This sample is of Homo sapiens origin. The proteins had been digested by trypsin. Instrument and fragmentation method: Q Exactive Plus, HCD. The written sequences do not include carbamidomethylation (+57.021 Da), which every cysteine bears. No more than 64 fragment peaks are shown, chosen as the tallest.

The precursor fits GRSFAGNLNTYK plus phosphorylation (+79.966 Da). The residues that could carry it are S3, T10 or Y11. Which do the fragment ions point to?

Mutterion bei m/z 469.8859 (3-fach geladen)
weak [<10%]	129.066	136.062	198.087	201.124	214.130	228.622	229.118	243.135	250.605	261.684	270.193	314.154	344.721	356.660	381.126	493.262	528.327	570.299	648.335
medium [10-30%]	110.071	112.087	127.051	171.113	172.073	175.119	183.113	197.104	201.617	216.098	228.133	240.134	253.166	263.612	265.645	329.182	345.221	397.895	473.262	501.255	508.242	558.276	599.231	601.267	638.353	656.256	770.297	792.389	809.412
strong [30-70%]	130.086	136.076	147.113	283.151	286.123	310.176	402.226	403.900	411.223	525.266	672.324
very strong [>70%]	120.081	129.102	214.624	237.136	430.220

Judged by y3 at 411.223, y4 at 525.266 and y5 at 638.353, the fit is to S3 and not to T10. The modification must be on S3, not on Y11, to fit y2 at 310.176, y3 at 411.223 and y4 at 525.266. With the modification at S3, the peptide reads GRS[Phospho]FAGNLNTYK.

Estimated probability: 99%
Peaks accounted for: imm R-NH3 112.087, imm F 120.081, int AG 129.066, y1-H2O 129.102, y1-NH3 130.086, imm Y 136.076, y1 147.113, int GN 172.073, b2-NH3 197.104, int NT-H2O 198.087, b2 214.130, int NT 216.098, int NL 228.133, b3-H3PO4 283.151, y2 310.176, int LNT 329.182, b3 381.126, y3 411.223, b4-H3PO4 430.220, b5-H3PO4 501.255, y4-NH3 508.242, y4 525.266, b6-H3PO4 558.276, b5 599.231, y5 638.353, b6 656.256, b7-H3PO4 672.324, b7 770.297, y7-NH3 792.389, y7 809.412